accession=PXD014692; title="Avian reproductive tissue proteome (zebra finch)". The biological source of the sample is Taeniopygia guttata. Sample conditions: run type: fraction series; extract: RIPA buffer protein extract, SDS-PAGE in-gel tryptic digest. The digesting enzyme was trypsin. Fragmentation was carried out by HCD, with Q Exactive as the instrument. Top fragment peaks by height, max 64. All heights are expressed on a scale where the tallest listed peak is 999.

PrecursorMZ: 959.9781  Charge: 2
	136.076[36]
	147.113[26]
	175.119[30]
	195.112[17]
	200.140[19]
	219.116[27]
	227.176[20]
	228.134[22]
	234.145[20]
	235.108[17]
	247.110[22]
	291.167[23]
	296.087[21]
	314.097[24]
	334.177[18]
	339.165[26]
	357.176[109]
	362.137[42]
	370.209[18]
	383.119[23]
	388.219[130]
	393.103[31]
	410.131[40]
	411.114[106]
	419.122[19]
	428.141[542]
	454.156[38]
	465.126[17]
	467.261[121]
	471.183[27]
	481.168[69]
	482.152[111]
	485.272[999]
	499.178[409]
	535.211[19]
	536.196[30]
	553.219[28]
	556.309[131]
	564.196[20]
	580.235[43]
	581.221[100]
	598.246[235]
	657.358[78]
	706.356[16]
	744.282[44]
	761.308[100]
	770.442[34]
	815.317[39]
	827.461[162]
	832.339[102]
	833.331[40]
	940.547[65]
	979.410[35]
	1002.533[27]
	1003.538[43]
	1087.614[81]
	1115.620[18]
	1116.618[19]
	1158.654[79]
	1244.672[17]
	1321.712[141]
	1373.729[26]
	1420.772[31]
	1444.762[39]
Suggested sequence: M[+15.9949]VDIAEQ[+0.9840]LGLSWAELAR
Estimated confidence: low, 55%
Precursor neutral mass: 1917.942 Da
Annotation: y1 = 175.119, a2 = 219.116, b2 = 247.110, b3 = 362.137, y9 = 1002.533, y10 = 1115.620, y10 isotope = 1116.618, y11 = 1244.672, y13 = 1444.762